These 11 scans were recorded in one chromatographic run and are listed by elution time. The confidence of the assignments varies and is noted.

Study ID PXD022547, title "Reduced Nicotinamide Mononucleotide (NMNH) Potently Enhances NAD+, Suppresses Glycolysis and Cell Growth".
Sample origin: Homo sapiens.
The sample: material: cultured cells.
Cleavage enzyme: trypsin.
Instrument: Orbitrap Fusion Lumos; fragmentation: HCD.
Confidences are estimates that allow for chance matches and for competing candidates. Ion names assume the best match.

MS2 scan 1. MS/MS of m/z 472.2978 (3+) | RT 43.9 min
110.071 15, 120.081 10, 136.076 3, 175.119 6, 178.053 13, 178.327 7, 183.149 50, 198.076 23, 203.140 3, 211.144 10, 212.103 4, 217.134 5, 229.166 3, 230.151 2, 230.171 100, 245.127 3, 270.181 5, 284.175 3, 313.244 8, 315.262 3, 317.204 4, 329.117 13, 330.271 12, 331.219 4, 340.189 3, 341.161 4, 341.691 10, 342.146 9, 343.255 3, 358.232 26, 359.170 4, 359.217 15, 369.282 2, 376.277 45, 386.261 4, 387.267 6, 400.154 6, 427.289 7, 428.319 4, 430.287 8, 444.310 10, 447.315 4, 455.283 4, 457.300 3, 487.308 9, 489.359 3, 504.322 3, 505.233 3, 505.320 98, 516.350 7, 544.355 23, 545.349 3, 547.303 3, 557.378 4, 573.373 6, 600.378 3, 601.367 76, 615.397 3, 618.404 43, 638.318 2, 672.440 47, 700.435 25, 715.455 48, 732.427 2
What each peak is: 183.149 (PI-CO internal), 211.144 (PI internal), 230.171 (tag ion), 330.271 (a1), 340.189 (PIE internal), 358.232 (y4(2+)), 376.277 (y1), 487.308 (y2-H2O), 505.320 (y2), 516.350 (a2), 573.373 (a3), 601.367 (b3), 618.404 (y3), 672.440 (a4), 700.435 (b4), 715.455 (y4)
Suggested sequence: K(tmt)WGVPIEK(tmt)
Confidence in the match: 90%
Also possible: none close
Mods: a TMT 6/10/11-plex tag on K1 and a TMT 6/10/11-plex tag on K8
Monoisotopic mass: 1413.8750 Da
Intensity explained: 67%
Bond coverage: 5 of 7
Species: Homo sapiens
Order taken from the database: K1-G3

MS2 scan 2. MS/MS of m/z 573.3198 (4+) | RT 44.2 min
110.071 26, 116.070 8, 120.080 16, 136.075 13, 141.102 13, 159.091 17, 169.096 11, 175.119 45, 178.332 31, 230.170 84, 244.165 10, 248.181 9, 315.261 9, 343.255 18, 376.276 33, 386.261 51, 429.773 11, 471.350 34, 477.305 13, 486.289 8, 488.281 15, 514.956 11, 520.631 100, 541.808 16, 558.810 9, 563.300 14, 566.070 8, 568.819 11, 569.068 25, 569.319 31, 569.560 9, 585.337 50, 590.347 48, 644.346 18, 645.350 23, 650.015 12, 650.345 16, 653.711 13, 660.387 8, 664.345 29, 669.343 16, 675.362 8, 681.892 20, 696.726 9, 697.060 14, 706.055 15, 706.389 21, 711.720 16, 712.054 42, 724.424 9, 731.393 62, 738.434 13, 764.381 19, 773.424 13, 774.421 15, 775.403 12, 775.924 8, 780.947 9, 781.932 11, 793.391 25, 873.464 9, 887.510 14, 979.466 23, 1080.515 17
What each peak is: 110.071 (Imm-H), 159.091 (Imm-W), 175.119 (y1), 230.170 (tag ion), 315.261 (a1), 343.255 (b1), 477.305 (y8(2+)), 488.281 (y4), 520.631 (y13(3+)), 568.819 (precursor-H2O(4+)), 569.068 (precursor-NH3(4+)), 569.319 (b12(3+)), 585.337 (y5), 590.347 (y10(2+)), 650.015 (y16(3+)), 650.345 (y16(3+) M+1), 669.343 (b9(2+)), 706.055 (b16(3+)), 706.389 (b16(3+) M+1), 731.393 (b4)
Suggested sequence: (tmt)-LWSN(deam)SHRPELVRPALER
Confidence in the match: 70%
Also possible: none close

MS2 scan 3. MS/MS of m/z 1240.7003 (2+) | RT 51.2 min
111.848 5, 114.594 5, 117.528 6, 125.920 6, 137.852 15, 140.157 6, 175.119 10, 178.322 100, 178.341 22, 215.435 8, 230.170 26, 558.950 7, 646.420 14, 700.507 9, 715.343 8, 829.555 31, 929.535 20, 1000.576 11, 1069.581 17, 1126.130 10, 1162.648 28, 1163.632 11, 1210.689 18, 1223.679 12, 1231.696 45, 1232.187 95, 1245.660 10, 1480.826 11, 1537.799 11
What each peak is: 175.119 (y1), 230.170 (tag ion), 646.420 (y3), 700.507 (b2), 829.555 (b3), 929.535 (y6), 1000.576 (y7), 1231.696 (precursor-NH3(2+)), 1232.187 (precursor-NH3(2+) M+1), 1245.660 (y9)
Suggested sequence: (tmt)-LK(tmt)EIYENMAPGENK(tmt)R isolated at M+1
Confidence in the match: 99%
Also possible: none close
Mods: a TMT 6/10/11-plex tag on the N-terminus, a TMT 6/10/11-plex tag on K2 and a TMT 6/10/11-plex tag on K14
Monoisotopic mass: 2478.3873 Da
Intensity explained: 47%
Bond coverage: 7 of 14
Species: Homo sapiens
Order taken from the database: L1-K2, I4-E6, N7-M8, P10-E12, N13-K14

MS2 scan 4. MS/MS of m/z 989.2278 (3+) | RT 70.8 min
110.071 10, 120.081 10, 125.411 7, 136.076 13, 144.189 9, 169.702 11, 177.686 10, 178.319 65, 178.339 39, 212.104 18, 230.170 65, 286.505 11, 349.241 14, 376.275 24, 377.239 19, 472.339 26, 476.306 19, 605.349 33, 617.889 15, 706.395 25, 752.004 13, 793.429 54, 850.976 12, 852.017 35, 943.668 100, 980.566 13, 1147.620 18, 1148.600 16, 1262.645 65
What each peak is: 120.081 (Imm-F), 136.076 (Imm-Y), 212.104 (PN internal), 230.170 (tag ion), 349.241 (a1), 376.275 (y1), 377.239 (b1), 472.339 (y4(2+)), 476.306 (b2), 605.349 (b3), 706.395 (b4), 793.429 (b5), 852.017 (y11(2+)), 943.668 (y4), 1147.620 (b9), 1262.645 (b10)
Suggested sequence: (tmt)-FVETSPSGLDPNASVYQPLK(tmt)K(tmt) isolated at M+1
Confidence in the match: 99%
Also possible: none close
Mods: a TMT 6/10/11-plex tag on the N-terminus, a TMT 6/10/11-plex tag on K20 and a TMT 6/10/11-plex tag on K21
Monoisotopic mass: 2963.6577 Da
Intensity explained: 70%
Bond coverage: 9 of 20
Species: Homo sapiens
Order taken from the database: P6-L9, P11-Q17, P18-K20

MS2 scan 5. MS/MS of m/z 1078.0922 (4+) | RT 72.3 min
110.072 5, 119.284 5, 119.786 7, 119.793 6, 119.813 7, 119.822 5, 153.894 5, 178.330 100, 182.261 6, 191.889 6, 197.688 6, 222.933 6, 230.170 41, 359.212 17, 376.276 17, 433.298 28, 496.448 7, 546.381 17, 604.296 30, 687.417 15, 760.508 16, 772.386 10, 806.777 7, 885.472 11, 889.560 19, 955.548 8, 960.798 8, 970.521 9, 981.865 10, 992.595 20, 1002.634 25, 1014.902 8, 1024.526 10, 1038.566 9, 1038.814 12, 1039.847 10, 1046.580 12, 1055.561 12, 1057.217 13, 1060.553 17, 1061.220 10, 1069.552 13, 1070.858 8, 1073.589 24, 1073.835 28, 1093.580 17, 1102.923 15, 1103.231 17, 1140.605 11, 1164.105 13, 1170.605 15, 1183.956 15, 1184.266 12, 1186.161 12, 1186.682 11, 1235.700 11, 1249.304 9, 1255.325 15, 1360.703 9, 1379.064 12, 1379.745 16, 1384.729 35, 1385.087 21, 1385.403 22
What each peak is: 110.072 (Imm-H), 230.170 (tag ion), 359.212 (b1), 376.276 (y1), 433.298 (y2), 546.381 (y3), 604.296 (b3), 760.508 (y5), 772.386 (b5), 885.472 (b6), 889.560 (y6), 955.548 (y19(3+)), 1002.634 (y7), 1046.580 (y21(3+)), 1055.561 (b8), 1069.552 (b22(3+)), 1170.605 (b9)
Suggested sequence: (tmt)-EMNPALGIDC(cam)LHK(tmt)GTNDMK(tmt)QQHVIETLIGK(tmt) isolated at M+2
Confidence in the match: 85%
Also possible: none close
Mods: a TMT 6/10/11-plex tag on the N-terminus, carbamidomethylation on C10, a TMT 6/10/11-plex tag on K13, a TMT 6/10/11-plex tag on K19 and a TMT 6/10/11-plex tag on K30
Monoisotopic mass: 4306.3411 Da
Intensity explained: 31%
Bond coverage: 14 of 29
Species: Homo sapiens
Order taken from the database: M2-N3, P4-A5, G7-I8, C10-L11, H12-H22, T26-L27

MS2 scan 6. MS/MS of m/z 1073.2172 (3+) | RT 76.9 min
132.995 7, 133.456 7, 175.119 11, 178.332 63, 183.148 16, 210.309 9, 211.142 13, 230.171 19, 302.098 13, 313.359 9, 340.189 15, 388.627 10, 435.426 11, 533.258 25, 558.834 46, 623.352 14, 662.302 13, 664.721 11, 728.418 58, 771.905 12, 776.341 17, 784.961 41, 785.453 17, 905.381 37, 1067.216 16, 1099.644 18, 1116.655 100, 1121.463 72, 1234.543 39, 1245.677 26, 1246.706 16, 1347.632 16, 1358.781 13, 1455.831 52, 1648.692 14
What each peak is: 175.119 (y1), 183.148 (LP-CO internal), 211.142 (LP internal), 230.171 (tag ion), 302.098 (GDE internal), 340.189 (PLE internal), 533.258 (b3), 558.834 (y8(2+)), 623.352 (y9(2+)), 662.302 (b4), 728.418 (y11(2+)), 776.341 (b6), 784.961 (y12(2+)), 905.381 (b7), 1067.216 (precursor-NH3(3+)), 1116.655 (y8), 1121.463 (b9), 1234.543 (b10), 1347.632 (b11), 1358.781 (y10), 1455.831 (y11)
Suggested sequence: (tmt)-MGDEGGESELLGEDLPLEPSVTK(tmt)AER isolated at M+1
Confidence in the match: 99%
Also possible: none close
Mods: a TMT 6/10/11-plex tag on the N-terminus and a TMT 6/10/11-plex tag on K23
Monoisotopic mass: 3215.6273 Da
Intensity explained: 74%
Bond coverage: 13 of 25
Species: Homo sapiens
Order taken from the database: M1-D3, S8-E9, G12-D14, P19-E25

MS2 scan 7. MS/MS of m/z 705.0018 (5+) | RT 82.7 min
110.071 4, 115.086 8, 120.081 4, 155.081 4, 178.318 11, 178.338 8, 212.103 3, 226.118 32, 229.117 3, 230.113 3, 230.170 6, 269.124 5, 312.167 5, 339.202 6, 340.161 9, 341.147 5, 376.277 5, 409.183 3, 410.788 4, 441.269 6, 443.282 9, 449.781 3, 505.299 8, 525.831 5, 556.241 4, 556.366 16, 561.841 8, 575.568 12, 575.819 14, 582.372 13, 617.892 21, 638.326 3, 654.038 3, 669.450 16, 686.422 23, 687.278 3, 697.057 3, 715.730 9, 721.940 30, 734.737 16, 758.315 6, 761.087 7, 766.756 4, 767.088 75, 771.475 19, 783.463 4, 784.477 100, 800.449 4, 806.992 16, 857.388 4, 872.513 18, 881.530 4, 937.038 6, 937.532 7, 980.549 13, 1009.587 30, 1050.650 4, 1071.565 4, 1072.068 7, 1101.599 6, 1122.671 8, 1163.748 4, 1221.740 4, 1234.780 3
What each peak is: 110.071 (Imm-H), 155.081 (PG internal), 212.103 (PGG internal), 226.118 (PQ internal), 229.117 (LD internal), 230.170 (tag ion), 269.124 (PGGG internal), 339.202 (PQL internal), 340.161 (PGGGA internal), 341.147 (DPQ internal), 376.277 (y1), 410.788 (y3(2+)), 441.269 (VLLD internal), 443.282 (b2), 525.831 (y5(2+)), 556.366 (b3), 582.372 (y6(2+)), 617.892 (y7(2+)), 654.038 (y14(3+)), 669.450 (b4), 686.422 (y8(2+)), 715.730 (y17(3+)), 721.940 (y9(2+)), 734.737 (y18(3+)), 767.088 (y19(3+)), 771.475 (y10(2+)), 784.477 (b5), 806.992 (y11(2+)), 872.513 (y12(2+)), 881.530 (b6), 937.038 (y13(2+)), 937.532 (y13(2+) M+1), 980.549 (y14(2+)), 1009.587 (b7), 1050.650 (y5), 1101.599 (y18(2+)), 1122.671 (b8), 1163.748 (y6), 1221.740 (b9), 1234.780 (y7)
Suggested sequence: (tmt)-NVLLDPQLVPGGGASEMAVAHALTEK(tmt)SK(tmt) isolated at M+1
Confidence in the match: 99%
Also possible: none close
Mods: a TMT 6/10/11-plex tag on the N-terminus, a TMT 6/10/11-plex tag on K26 and a TMT 6/10/11-plex tag on K28
Monoisotopic mass: 3518.9739 Da
Intensity explained: 80%
Bond coverage: 22 of 27
Species: Homo sapiens
Order taken from the database: N1-V2, G12-A14, T24-E25, K26-S27

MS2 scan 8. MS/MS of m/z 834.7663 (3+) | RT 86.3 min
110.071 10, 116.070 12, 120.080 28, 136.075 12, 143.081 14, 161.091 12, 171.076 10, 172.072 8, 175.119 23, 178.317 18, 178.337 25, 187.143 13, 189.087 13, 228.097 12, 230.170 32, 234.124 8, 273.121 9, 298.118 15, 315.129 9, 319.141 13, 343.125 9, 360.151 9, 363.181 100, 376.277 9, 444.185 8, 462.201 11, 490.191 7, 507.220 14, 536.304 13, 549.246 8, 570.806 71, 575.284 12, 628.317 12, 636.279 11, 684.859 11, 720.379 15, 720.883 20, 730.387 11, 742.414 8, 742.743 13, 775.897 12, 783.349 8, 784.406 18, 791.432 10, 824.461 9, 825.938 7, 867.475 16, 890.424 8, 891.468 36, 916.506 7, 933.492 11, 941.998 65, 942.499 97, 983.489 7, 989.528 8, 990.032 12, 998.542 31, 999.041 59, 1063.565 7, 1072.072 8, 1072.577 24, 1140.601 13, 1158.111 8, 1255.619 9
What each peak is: 120.080 (Imm-F), 161.091 (a2), 171.076 (b2-H2O), 172.072 (GN internal), 175.119 (y1), 189.087 (b2), 228.097 (b3-H2O), 230.170 (tag ion), 273.121 (TGN internal), 319.141 (GNF internal), 343.125 (b4-NH3), 360.151 (b4), 363.181 (y3), 490.191 (b5-NH3), 507.220 (b5), 549.246 (y5), 570.806 (y8(2+)), 628.317 (y9(2+)), 636.279 (y6), 684.859 (y10(2+)), 720.379 (y11(2+)), 720.883 (y11(2+) M+1), 775.897 (y12-NH3(2+)), 783.349 (y7), 784.406 (y12(2+)), 891.468 (y14(2+)), 933.492 (y15-NH3(2+)), 941.998 (y15(2+)), 942.499 (y15(2+) M+1), 989.528 (y16-H2O(2+)), 990.032 (y16-NH3(2+)), 998.542 (y16(2+)), 999.041 (y16(2+) M+1), 1063.565 (y17-NH3(2+)), 1072.072 (y17(2+)), 1140.601 (y8), 1255.619 (y9)
Suggested sequence: STGNFLTLTQAIDK(tmt)FSADGMR
Confidence in the match: 99%
Also possible: none close
Mods: a TMT 6/10/11-plex tag on K14
Monoisotopic mass: 2501.2787 Da
Intensity explained: 73%
Bond coverage: 15 of 20
Species: Homo sapiens
Order taken from the database: S1-T2, G3-N4, L8-T9, A17-D18, G19-M20

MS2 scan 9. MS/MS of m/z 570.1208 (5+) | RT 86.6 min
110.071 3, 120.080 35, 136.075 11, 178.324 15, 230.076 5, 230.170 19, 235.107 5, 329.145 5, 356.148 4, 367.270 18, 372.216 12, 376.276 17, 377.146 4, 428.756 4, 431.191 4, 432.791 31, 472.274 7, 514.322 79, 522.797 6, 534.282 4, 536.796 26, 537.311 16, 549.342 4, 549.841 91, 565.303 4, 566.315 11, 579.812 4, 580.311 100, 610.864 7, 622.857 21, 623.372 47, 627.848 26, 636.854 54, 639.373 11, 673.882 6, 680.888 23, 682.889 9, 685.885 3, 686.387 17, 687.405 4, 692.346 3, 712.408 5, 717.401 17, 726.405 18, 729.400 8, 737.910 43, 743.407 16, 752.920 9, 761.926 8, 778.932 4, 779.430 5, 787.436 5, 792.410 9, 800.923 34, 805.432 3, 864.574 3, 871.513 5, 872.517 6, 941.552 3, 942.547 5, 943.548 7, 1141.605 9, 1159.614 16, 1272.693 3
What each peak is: 120.080 (Imm-F), 136.075 (Imm-Y), 230.076 (ND internal), 230.170 (tag ion), 235.107 (AY internal), 329.145 (VND internal), 367.270 (y2(2+)), 372.216 (b4(2+)), 376.276 (y1), 377.146 (NDF internal), 428.756 (b5(2+)), 432.791 (y3(2+)), 472.274 (b6(2+)), 514.322 (y4(2+)), 536.796 (b7(2+)), 549.841 (y5(2+)), 566.315 (precursor-H2O(5+)), 580.311 (b8(2+)), 623.372 (y6(2+)), 627.848 (b9-H2O(2+)), 636.854 (b9(2+)), 680.888 (y7(2+)), 686.387 (b10(2+)), 726.405 (b4-NH3), 729.400 (y8-NH3(2+)), 737.910 (y8(2+)), 743.407 (b11(2+)), 778.932 (y9-NH3(2+)), 779.430 (y9-NH3(2+) M+1), 787.436 (y9(2+)), 792.410 (b12-NH3(2+)), 800.923 (b12(2+)), 864.574 (y3), 943.548 (b6), 1141.605 (b8-H2O), 1159.614 (b8), 1272.693 (b9)
Suggested sequence: (tmt)-RLEDLSESIVNDFAYMK(tmt)K(tmt) isolated at M+1
Confidence in the match: 99%
Also possible: none close
Mods: a TMT 6/10/11-plex tag on the N-terminus, a TMT 6/10/11-plex tag on K17 and a TMT 6/10/11-plex tag on K18
Monoisotopic mass: 2844.5664 Da
Intensity explained: 81%
Bond coverage: 14 of 17
Species: Homo sapiens
Order taken from the database: R1-D4

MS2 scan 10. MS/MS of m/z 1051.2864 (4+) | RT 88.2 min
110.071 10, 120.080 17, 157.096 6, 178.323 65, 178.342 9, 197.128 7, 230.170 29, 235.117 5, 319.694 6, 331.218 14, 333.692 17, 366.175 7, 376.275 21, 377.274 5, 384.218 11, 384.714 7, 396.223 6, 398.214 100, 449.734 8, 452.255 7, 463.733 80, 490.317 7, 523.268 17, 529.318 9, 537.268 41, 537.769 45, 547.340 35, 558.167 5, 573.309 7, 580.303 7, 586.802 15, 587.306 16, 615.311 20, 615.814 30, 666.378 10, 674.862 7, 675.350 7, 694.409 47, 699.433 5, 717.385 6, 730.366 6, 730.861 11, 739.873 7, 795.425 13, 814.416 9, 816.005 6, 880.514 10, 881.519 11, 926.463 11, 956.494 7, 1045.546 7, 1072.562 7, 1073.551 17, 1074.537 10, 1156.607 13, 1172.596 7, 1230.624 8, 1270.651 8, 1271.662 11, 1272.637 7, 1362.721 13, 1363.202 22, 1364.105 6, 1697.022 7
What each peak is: 110.071 (Imm-H), 120.080 (Imm-F), 157.096 (VG internal), 197.128 (PV internal), 230.170 (tag ion), 235.117 (PH internal), 331.218 (b1), 333.692 (b4(2+)), 376.275 (y1), 396.223 (PVAQ internal), 398.214 (b5(2+)), 463.733 (b6(2+)), 490.317 (y2), 529.318 (b3), 537.268 (b7(2+)), 537.769 (b7(2+) M+1), 547.340 (y3), 586.802 (b8(2+)), 587.306 (b8(2+) M+1), 615.311 (b9(2+)), 615.814 (b9(2+) M+1), 666.378 (b4), 694.409 (y4), 730.366 (b11-H2O(2+)), 730.861 (b11-H2O(2+) M+1), 795.425 (b5), 880.514 (y6), 881.519 (y6 M+1), 926.463 (b6), 1072.562 (y18(2+)), 1172.596 (b8)
Suggested sequence: (tmt)-TPTHEMFVGFTPSPVAQPHPSAGLNVDFESVFGNK(tmt) isolated at M+2
Confidence in the match: 80%
Also possible: none close

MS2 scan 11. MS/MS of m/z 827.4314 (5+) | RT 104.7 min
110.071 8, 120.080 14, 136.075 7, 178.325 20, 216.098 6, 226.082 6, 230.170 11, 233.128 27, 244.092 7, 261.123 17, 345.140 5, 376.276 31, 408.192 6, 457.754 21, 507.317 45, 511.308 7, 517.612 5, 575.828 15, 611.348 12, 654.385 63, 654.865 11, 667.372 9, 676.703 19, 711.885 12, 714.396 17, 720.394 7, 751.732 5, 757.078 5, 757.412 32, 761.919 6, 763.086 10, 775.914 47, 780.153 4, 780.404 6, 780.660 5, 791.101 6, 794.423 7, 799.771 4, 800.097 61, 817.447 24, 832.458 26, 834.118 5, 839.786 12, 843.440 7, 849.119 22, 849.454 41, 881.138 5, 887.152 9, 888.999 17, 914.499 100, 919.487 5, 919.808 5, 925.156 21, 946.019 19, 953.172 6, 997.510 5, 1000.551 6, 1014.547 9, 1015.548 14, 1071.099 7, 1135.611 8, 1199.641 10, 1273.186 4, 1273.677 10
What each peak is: 110.071 (Imm-H), 120.080 (Imm-F), 136.075 (Imm-Y), 216.098 (TN internal), 226.082 (NE-H2O internal), 230.170 (tag ion), 233.128 (PY-CO internal), 244.092 (NE internal), 261.123 (PY internal), 345.140 (TNE internal), 376.276 (y1), 408.192 (PYF internal), 457.754 (y5(2+)), 507.317 (y2), 511.308 (b5(2+)), 575.828 (b6(2+)), 611.348 (b7(2+)), 654.385 (y3), 654.865 (b8(2+)), 676.703 (b14(3+)), 711.885 (b9(2+)), 714.396 (b15(3+)), 757.412 (b16(3+)), 775.914 (b10(2+)), 800.097 (b17(3+)), 817.447 (y4), 832.458 (b11(2+)), 849.119 (b18(3+)), 849.454 (b18(3+) M+1), 888.999 (b12(2+)), 914.499 (y5), 925.156 (b20(3+)), 946.019 (b13(2+)), 1014.547 (b14(2+)), 1015.548 (y6), 1071.099 (b15(2+)), 1135.611 (b16(2+)), 1199.641 (b17(2+)), 1273.186 (b18(2+)), 1273.677 (b18(2+) M+1)
Suggested sequence: (tmt)-K(tmt)ASFEEASNQLINHIEQFLDTNETPYFMK(tmt) isolated at M+1
Confidence in the match: 98%
Also possible: none close
Mods: a TMT 6/10/11-plex tag on the N-terminus, a TMT 6/10/11-plex tag on K1 and a TMT 6/10/11-plex tag on K29
Monoisotopic mass: 4131.1232 Da
Intensity explained: 84%
Bond coverage: 21 of 28
Species: Homo sapiens
Order taken from the database: K1-E5, L19-D20, T21-E23